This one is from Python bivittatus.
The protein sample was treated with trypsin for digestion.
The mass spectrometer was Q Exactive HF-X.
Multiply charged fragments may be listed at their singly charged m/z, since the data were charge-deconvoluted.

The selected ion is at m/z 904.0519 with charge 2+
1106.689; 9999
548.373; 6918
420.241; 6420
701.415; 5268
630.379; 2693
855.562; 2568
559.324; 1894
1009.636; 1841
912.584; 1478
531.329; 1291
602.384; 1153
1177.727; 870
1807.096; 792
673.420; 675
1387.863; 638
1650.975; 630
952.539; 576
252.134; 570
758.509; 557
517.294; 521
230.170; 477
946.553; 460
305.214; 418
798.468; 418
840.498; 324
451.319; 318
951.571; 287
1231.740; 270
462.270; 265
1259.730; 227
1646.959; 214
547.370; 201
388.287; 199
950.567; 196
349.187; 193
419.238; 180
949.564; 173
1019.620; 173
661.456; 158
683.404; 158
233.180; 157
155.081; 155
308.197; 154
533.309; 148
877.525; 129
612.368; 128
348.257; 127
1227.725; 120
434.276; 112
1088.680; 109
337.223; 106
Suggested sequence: (tmtpro)-DPIAPPGPPIPK(tmtpro)
Probability correct: 0.99
Chemical formula: C73[13C]14H141N15[15N]4O21; Precursor error: -0.4 ppm; Bond coverage: 11 of 11; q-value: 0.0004; From protein: Titin (TTN, A0A9F5I8Y1); Protein's organism: Python bivittatus; Precursor neutral mass: 1806.089 Da; Order taken from the database: none
Fragment annotation: 1106.69 is y8 | 548.37 is y2 | 420.24 is b1 | 701.42 is b4 | 630.38 is b3 | 855.56 is y5 | 559.32 is int(PPGPPI) | 1009.64 is y7 | 912.58 is y6 | 602.38 is a3 | 1177.73 is y9 | 1807.10 is p | 673.42 is a4 | 1387.86 is y11 | 952.54 is b7 | 252.13 is int(PPG) | 758.51 is y4 | 517.29 is b2 | 305.21 is whole tag | 798.47 is b5 | 451.32 is y1 | 1231.74 is a10 | 462.27 is int(PGPPI) | 1259.73 is b10 | 349.19 is int(PPGP) | 661.46 is y3 | 683.40 is b4-H2O | 155.08 is int(PG) | 308.20 is int(PPI) | 533.31 is int(PIAPPG) | 612.37 is b3-H2O